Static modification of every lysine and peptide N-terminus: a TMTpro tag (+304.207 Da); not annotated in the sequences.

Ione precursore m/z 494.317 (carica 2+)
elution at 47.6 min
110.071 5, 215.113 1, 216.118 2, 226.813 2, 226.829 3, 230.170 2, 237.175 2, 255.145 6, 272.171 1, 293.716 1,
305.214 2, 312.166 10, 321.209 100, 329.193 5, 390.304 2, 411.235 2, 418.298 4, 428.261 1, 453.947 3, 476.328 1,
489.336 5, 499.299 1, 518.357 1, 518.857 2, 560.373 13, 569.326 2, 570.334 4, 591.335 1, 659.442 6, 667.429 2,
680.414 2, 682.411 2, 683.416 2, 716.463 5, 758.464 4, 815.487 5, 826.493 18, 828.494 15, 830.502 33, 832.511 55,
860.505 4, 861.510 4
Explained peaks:
* 272.171 = y2
* 329.193 = y3
* 428.261 = y4
* 499.299 = y5
* 570.334 = y6
* 418.298 = b1
* 489.336 = b2
* 560.373 = b3
* 659.442 = b4
* 716.463 = b5
* 255.145 = y2-NH3
* 312.166 = y3-NH3
* 411.235 = y4-NH3
* 390.304 = a1
* 305.214 = tag ion
Leading candidate: LAAVGPR (99%)
Chemical formula: C38[13C]7H79N11[15N]2O11 | Calculated mass: 986.6198 Da | Explained intensity: 20% | Backbone bonds with an ion: 5 of 6 | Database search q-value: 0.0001 | Neutral mass: 986.619 Da | Residues whose order the peaks leave open: P6-R7

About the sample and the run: For digestion, trypsin was used. The peptides were measured on Orbitrap Fusion Lumos.